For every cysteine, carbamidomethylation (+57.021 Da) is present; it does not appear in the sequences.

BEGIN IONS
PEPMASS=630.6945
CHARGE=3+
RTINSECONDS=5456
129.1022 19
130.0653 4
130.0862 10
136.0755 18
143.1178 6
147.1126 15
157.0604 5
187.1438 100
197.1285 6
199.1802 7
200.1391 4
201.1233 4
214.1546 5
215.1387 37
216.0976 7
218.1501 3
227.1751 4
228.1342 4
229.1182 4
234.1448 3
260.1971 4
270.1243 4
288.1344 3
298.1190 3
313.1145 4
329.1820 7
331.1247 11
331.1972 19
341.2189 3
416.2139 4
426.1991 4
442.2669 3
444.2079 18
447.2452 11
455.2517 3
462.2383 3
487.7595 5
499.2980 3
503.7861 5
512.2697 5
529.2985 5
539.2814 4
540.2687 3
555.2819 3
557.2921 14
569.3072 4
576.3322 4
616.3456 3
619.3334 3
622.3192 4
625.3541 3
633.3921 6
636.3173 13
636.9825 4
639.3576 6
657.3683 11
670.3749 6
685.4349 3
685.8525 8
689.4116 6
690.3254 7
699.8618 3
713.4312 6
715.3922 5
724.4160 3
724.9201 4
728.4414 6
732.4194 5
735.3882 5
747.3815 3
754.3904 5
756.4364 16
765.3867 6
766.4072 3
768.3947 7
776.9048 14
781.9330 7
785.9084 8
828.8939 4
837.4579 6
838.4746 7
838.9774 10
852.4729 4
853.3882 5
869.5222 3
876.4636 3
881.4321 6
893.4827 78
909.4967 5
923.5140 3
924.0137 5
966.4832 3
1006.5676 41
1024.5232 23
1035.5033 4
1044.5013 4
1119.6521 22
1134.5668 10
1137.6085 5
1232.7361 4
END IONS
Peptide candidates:
1) TLIDTNLILPATRYSAK | firm, 99%
Modified residues: none | Elemental formula: C85H144N22O26 | Share of listed intensity explained: 56% | Cleavages seen: 9 of 16 | Source protein: Death-inducer obliterator 1 (LOC113501928, A0A7E5WEA6) | Taxon: Trichoplusia ni | Order not fixed by the main ion series: T1-L2, T5-N6, P10-S15
What each peak is: y1 at 147.1126, y2 at 218.1501, y8 at 893.4827, y8++ at 447.2452, y9 at 1006.5676, y9++ at 503.7861, y10 at 1119.6521, y11 at 1232.7361, y13++ at 724.4160, y14++ at 781.9330, y15++ at 838.4746, b2 at 215.1387, y1-H2O at 129.1022, y1-NH3 at 130.0862, y2-H2O at 200.1391, y2-NH3 at 201.1233, y8-NH3 at 876.4636, b2-H2O at 197.1285, b7-NH3 at 754.3904, a2 at 187.1438, int. LI-CO at 199.1802, int. TN at 216.0976, int. LI at 227.1751, int. NL at 228.1342, int. ID at 229.1182, int. DTN-H2O at 313.1145, int. TNL at 329.1820, int. DTN at 331.1247, int. NLI at 341.2189, int. TNLI at 442.2669, int. IDTN at 444.2079, imm. Y at 136.0755, y13++ isotope at 724.9201, y15++ isotope at 838.9774

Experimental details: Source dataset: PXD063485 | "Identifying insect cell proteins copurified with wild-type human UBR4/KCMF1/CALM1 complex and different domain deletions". This sample is of Trichoplusia ni origin. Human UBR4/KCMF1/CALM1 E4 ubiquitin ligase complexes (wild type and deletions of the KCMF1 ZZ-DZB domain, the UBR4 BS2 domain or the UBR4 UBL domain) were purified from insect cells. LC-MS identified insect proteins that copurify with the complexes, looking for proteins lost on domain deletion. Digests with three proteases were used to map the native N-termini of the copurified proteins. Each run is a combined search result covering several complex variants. Experimental condition: strain: High Five cells; material: purified recombinant human UBR4/KCMF1/CALM1 complex with copurified insect proteins; extract: HisTrap affinity and size-exclusion purification. Cleaved with trypsin. MS/MS on Orbitrap Exploris 480, fragmentation by HCD.